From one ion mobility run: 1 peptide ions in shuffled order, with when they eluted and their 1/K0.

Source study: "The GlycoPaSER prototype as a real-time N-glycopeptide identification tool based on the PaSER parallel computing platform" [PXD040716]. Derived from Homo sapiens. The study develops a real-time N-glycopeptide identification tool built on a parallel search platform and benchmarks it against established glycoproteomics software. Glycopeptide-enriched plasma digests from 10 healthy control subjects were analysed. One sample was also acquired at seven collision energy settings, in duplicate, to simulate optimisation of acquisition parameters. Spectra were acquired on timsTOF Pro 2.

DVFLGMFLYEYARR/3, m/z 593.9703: 14.5 min, 1/K0 0.939